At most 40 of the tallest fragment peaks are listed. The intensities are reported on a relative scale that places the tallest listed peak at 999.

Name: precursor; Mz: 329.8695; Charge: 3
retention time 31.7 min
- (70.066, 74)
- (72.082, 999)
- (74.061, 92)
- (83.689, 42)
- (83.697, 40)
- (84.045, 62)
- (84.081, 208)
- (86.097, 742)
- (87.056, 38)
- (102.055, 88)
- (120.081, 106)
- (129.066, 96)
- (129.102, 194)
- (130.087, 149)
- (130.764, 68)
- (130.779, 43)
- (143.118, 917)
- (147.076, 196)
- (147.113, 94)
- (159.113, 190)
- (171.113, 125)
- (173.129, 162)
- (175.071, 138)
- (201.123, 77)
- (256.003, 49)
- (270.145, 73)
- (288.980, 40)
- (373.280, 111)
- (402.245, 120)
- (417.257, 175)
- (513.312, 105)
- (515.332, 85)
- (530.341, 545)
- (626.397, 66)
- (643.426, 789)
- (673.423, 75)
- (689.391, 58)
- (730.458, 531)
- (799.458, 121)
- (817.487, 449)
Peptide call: AVSSLIRNK
Est. probability: 0.99
Could also be: none close
Mods: none | Chemical formula: C42H78N14O13 | Calculated mass: 986.5873 Da | Bonds covered: 6 of 8 | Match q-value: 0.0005 | Species: Homo sapiens
Peak annotations: immonium V (72.082), y1(2+) (74.061), immonium K-NH3 (84.081), immonium L/I (86.097), immonium N (87.056), y1-H2O (129.102), y1-NH3 (130.087), a2 (143.118), int. SS-CO (147.076), y1 (147.113), b2 (171.113), int. SL-CO (173.129), int. SS (175.071), int. SL (201.123), y3 (417.257), y4-NH3 (513.312), y4 (530.341), y5-NH3 (626.397), y5 (643.426), y6 (730.458), y7 (817.487)

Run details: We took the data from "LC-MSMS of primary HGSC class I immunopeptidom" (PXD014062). Species of origin: Homo sapiens. Sample conditions: material: ovarian tumor tissue; clinical group: high-grade serous ovarian carcinoma; extract: MHC class I immunoprecipitated peptides (W6/32). Protease treatment was omitted before the peptides were measured. Tandem mass spectra were obtained on Q Exactive HF.